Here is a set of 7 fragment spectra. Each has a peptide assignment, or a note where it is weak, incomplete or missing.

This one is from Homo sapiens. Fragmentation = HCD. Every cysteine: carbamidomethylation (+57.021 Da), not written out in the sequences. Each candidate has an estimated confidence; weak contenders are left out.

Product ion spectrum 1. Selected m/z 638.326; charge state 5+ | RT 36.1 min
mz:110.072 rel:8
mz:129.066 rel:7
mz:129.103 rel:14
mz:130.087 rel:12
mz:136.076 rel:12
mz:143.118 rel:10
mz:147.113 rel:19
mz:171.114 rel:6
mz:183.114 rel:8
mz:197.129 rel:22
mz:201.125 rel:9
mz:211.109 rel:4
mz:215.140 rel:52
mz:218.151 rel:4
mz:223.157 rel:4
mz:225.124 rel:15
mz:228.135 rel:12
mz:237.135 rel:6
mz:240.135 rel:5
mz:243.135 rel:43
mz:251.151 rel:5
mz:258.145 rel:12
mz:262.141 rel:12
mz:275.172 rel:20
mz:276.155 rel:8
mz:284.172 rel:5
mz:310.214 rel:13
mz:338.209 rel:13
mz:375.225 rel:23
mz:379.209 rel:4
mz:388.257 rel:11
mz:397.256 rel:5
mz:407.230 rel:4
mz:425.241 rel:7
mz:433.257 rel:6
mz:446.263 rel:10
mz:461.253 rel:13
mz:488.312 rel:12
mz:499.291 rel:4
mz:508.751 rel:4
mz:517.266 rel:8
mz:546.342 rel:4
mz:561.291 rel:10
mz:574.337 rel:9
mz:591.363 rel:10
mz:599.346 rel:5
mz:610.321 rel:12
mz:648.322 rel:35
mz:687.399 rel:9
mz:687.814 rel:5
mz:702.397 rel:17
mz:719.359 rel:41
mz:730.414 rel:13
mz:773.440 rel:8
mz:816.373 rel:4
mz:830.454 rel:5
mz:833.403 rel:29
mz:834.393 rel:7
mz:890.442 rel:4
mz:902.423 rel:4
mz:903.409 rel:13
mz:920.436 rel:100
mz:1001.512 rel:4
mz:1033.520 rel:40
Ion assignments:
147.113: y1
262.141: y2
375.225: y3
446.263: y4
561.291: y5
648.322: y6
719.359: y7
833.403: y8
920.436: y9
1033.520: y10
517.266: y10 2+
201.125: b2
129.103: y1-H2O
130.087: y1-NH3
816.373: y8-NH3
902.423: y9-H2O
903.409: y9-NH3
508.751: y10-NH3 2+
183.114: b2-H2O
215.140: internal-EI-CO
225.124: internal-EI-H2O
228.135: internal-IN
243.135: internal-EI
136.076: Y immonium
Assignment: SLIINTFYSNEEIFLQELISNASDALDK (90%)
Elemental formula: C143H223N33O49
Intensity explained: 62%
Bonds covered: 11 of 27
Organism: Homo sapiens
Precursor neutral mass: 3186.594 Da
Residues whose order the peaks leave open: S1-L2, I3-L18

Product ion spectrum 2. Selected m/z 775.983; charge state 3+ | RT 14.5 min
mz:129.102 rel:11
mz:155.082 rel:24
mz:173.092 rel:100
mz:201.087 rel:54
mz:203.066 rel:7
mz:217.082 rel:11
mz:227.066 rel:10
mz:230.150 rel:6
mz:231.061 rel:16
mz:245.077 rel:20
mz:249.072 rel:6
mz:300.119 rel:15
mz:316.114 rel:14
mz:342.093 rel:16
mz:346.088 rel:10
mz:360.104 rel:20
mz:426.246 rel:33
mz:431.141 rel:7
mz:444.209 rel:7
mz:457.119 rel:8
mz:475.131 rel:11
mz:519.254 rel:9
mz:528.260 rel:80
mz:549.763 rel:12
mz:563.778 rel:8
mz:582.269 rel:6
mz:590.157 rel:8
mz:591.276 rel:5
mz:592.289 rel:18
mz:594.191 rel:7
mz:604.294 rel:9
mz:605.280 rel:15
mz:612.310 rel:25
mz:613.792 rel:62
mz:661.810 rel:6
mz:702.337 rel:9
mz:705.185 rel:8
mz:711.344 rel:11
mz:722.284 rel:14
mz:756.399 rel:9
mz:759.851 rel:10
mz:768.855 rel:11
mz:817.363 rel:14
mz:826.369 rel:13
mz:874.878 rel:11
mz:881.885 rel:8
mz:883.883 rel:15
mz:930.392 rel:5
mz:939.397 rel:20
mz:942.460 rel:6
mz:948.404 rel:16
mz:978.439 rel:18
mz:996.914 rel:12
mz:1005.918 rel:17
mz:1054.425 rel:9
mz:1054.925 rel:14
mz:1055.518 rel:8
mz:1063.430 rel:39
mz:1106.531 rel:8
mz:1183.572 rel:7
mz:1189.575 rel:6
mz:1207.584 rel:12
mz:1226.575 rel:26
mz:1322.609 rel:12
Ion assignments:
249.072: y2
594.191: y5
722.284: y6
978.439: y8
1106.531: y9
1207.584: y10
604.294: y10 2+
1322.609: y11
661.810: y11 2+
711.344: y12 2+
768.855: y13 2+
826.369: y14 2+
883.883: y15 2+
948.404: y16 2+
1005.918: y17 2+
1063.430: y18 2+
201.087: b2
316.114: b3
431.141: b4
231.061: y2-H2O
360.104: y3-H2O
475.131: y4-H2O
1189.575: y10-H2O
702.337: y12-H2O 2+
759.851: y13-H2O 2+
817.363: y14-H2O 2+
874.878: y15-H2O 2+
939.397: y16-H2O 2+
996.914: y17-H2O 2+
1054.425: y18-H2O 2+
1054.925: y18-NH3 2+
173.092: a2
217.082: internal-DT
227.066: internal-ED-H2O
230.150: internal-TK
245.077: internal-ED
346.088: internal-DDD
Assignment: AEDDEDDDVDTKKQKTDEDD (99%)
Elemental formula: C90H140N24O48
Intensity explained: 57%
Bonds covered: 14 of 19
Organism: Homo sapiens
Precursor neutral mass: 2324.927 Da
Residues whose order the peaks leave open: A1-E2, K13-Q14, T16-E18

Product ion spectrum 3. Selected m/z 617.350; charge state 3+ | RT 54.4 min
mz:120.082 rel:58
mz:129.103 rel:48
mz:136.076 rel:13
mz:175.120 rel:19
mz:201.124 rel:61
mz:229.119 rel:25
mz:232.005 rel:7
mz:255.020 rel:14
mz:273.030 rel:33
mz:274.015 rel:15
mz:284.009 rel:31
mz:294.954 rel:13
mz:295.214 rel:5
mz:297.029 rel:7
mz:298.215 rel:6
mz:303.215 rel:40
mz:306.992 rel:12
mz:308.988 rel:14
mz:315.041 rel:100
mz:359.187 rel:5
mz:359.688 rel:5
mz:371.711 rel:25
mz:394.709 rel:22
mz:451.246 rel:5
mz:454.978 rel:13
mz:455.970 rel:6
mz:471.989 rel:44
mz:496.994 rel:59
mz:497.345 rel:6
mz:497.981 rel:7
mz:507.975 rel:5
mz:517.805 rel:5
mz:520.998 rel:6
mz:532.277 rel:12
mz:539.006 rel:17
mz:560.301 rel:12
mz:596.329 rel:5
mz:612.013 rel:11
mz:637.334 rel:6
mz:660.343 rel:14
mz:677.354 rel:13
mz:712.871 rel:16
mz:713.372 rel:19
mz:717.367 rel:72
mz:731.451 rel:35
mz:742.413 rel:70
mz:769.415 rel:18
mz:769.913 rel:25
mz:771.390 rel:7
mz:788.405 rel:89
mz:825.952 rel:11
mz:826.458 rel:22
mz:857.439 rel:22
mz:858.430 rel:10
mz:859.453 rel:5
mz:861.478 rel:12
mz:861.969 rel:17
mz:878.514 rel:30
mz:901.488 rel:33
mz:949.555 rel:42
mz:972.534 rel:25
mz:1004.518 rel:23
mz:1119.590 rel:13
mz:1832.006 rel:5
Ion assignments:
175.120: y1
303.215: y2
660.343: y5
717.367: y6
359.187: y6 2+
788.405: y7
394.709: y7 2+
901.488: y8
451.246: y8 2+
972.534: y9
1119.590: y10
560.301: y10 2+
677.354: y12 2+
712.871: y13 2+
769.415: y14 2+
825.952: y15 2+
861.478: y16 2+
497.345: b5
731.451: b7
878.514: b8
949.555: b9
295.214: b3-H2O
298.215: internal-ALL
120.082: F immonium
136.076: Y immonium
713.372: y13 2+ M+1
769.913: y14 2+ M+1
826.458: y15 2+ M+1
Assignment: KALLAYAFALAGNQDKR (99%)
Elemental formula: C84H136N24O23
Intensity explained: 47%
Bonds covered: 13 of 16
Organism: Homo sapiens
Precursor neutral mass: 1849.028 Da
Residues whose order the peaks leave open: Y6-A7, N13-D15

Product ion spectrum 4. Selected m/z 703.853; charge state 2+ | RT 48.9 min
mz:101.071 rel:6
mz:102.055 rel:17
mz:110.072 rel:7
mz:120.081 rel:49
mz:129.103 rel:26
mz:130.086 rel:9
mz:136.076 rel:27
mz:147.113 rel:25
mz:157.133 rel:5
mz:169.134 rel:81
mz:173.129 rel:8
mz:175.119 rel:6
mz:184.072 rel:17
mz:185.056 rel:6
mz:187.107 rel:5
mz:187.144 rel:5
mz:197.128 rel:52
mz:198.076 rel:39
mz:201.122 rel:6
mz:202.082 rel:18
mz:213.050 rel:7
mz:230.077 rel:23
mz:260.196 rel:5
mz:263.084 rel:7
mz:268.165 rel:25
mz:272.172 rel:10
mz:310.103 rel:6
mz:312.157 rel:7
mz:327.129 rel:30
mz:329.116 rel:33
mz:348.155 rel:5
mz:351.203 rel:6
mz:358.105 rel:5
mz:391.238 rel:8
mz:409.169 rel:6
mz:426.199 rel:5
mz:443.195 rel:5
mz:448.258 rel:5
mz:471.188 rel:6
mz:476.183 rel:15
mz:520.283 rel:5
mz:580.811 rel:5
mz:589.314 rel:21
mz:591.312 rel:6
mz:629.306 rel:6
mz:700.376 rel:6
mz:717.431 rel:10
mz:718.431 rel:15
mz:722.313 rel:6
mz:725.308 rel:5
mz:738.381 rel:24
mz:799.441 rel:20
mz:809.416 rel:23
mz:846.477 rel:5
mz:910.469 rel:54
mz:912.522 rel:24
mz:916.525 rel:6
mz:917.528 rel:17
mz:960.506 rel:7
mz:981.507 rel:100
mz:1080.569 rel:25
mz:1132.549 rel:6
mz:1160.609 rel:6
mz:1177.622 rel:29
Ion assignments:
147.113: y1
260.196: y2
391.238: y3
520.283: y4
591.312: y5
738.381: y6
809.416: y7
910.469: y8
981.507: y9
1080.569: y10
1177.622: y11
589.314: y11 2+
230.077: b2
327.129: b3
426.199: b4
129.103: y1-H2O
130.086: y1-NH3
1160.609: y11-NH3
580.811: y11-NH3 2+
213.050: b2-NH3
310.103: b3-NH3
409.169: b4-NH3
202.082: a2
169.134: internal-PV-CO
197.128: internal-PV
268.165: internal-PVA
312.157: internal-DPV
348.155: internal-FAE
102.055: E immonium
120.081: F immonium
Assignment: NDPVATAFAEMLK (99%)
Elemental formula: C62H99N15O20S
Intensity explained: 66%
Bonds covered: 11 of 12
Organism: Homo sapiens
Precursor neutral mass: 1405.691 Da
Residues whose order the peaks leave open: N1-D2

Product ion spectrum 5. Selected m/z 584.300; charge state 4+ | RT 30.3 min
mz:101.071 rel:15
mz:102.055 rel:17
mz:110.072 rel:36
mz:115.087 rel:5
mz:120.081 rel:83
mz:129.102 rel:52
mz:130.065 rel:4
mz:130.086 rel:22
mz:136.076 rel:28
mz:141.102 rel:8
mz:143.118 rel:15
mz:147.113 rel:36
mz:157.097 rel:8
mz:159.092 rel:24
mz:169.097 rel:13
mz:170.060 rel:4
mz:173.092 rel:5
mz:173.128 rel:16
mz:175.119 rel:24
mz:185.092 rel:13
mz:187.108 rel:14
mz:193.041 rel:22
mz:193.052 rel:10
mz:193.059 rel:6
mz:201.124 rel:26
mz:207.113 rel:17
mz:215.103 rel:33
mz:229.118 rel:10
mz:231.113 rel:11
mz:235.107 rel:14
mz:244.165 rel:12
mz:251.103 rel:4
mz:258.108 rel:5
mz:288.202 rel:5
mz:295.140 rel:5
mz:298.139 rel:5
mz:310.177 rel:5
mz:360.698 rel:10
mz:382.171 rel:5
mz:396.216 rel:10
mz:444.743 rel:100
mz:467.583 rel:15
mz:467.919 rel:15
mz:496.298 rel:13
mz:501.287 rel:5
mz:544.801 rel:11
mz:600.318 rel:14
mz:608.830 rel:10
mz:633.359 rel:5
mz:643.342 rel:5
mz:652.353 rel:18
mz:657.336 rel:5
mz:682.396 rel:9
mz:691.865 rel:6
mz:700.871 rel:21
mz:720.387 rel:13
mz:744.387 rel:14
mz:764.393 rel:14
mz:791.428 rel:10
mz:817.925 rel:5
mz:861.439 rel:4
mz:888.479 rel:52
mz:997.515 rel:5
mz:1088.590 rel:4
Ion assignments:
175.119: y1
288.202: y2
496.298: y4
633.359: y5
720.387: y6
360.698: y6 2+
791.428: y7
396.216: y7 2+
888.479: y8
444.743: y8 2+
501.287: y9 2+
1088.590: y10
544.801: y10 2+
608.830: y11 2+
652.353: y12 2+
700.871: y13 2+
467.583: y13 3+
744.387: y14 2+
817.925: y15 2+
861.439: y16 2+
600.318: y11-NH3 2+
643.342: y12-H2O 2+
691.865: y13-H2O 2+
141.102: internal-PA-CO
157.097: internal-SP-CO
169.097: internal-PA
173.128: internal-LS-CO
185.092: internal-SP
187.108: internal-VD-CO
201.124: internal-LS
207.113: internal-SF-CO
215.103: internal-VD
229.118: internal-DL
235.107: internal-SF
101.071: Q immonium
110.072: H immonium
120.081: F immonium
467.919: y13 3+ M+1
Assignment: (carb)-NKVDLSFSPSQSLPASHAHLR (90%)
Elemental formula: C101H160N32O32
Intensity explained: 68%
Bonds covered: 15 of 20
Organism: Homo sapiens
Precursor neutral mass: 2333.171 Da
Residues whose order the peaks leave open: N1-L5, A18-H19

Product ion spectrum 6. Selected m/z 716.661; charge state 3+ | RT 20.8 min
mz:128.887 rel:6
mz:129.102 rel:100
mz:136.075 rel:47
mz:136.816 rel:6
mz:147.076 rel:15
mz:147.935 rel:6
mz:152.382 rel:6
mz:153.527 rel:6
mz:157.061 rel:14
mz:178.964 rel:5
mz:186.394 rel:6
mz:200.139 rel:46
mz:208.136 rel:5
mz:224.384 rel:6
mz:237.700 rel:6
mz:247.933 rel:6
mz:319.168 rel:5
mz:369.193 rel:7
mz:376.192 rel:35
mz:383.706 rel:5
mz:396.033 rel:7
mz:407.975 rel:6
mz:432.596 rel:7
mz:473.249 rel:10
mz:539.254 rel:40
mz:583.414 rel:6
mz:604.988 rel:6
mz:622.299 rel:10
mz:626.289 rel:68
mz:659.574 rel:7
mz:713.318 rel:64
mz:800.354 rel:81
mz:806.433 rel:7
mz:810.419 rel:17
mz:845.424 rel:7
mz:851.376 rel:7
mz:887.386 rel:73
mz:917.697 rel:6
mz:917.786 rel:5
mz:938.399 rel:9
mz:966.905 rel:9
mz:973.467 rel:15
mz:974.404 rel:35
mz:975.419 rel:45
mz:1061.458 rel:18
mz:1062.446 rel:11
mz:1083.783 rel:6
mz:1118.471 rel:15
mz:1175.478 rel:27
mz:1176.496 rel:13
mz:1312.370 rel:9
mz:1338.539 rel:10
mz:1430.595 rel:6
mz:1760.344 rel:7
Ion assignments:
319.168: y3
376.192: y4
539.254: y5
626.289: y6
713.318: y7
800.354: y8
887.386: y9
974.404: y10
1061.458: y11
1118.471: y12
1175.478: y13
1338.539: y14
200.139: b2
810.419: b8
973.467: b9
622.299: b13-H2O 2+
136.075: Y immonium
Assignment: AKPRN(deam)QGGYGGSSSSSSYGSGR (55%) / AKPRNQ(deam)GGYGGSSSSSSYGSGR (35%) / AKPR(cit)NQGGYGGSSSSSSYGSGR (5%)
Same sequence; the site is what is uncertain.
Precursor neutral mass: 2146.961 Da

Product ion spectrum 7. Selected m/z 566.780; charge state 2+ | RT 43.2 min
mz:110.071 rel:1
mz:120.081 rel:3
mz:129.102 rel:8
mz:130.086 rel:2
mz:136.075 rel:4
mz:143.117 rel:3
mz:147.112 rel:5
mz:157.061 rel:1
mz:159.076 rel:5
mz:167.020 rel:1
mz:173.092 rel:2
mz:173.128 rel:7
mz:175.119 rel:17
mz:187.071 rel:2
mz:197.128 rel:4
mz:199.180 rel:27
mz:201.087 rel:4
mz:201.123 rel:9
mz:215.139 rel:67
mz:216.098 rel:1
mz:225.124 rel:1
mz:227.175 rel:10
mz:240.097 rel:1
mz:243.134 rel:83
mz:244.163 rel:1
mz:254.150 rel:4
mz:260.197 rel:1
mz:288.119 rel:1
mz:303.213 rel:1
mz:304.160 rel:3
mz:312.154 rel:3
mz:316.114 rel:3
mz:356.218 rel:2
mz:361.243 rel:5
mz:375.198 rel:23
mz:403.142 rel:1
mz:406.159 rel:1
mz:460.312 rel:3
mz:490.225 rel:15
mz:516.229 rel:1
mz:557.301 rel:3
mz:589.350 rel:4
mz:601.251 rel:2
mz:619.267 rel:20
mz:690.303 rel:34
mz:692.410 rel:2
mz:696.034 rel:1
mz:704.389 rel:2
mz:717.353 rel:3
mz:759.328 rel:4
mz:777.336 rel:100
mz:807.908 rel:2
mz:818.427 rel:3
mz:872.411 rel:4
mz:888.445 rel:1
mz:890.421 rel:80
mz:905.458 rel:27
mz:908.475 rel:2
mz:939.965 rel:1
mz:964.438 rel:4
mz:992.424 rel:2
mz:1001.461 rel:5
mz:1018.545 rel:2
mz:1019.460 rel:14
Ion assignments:
175.119: y1
304.160: y2
375.198: y3
490.225: y4
619.267: y5
690.303: y6
777.336: y7
890.421: y8
1019.460: y9
243.134: b2
356.218: b3
601.251: y5-H2O
759.328: y7-H2O
872.411: y8-H2O
1001.461: y9-H2O
225.124: b2-H2O
215.139: a2
159.076: internal-SA
173.092: internal-AE-CO
173.128: internal-IS-CO
187.071: internal-DA
201.087: internal-AE
201.123: internal-IS
288.119: internal-SAE
316.114: internal-AED
403.142: internal-SAED
Assignment: LEISAEDAER (90%)
Elemental formula: C46H77N13O20
Intensity explained: 77%
Bonds covered: 9 of 9
Organism: Homo sapiens
Precursor neutral mass: 1131.545 Da
Residues whose order the peaks leave open: none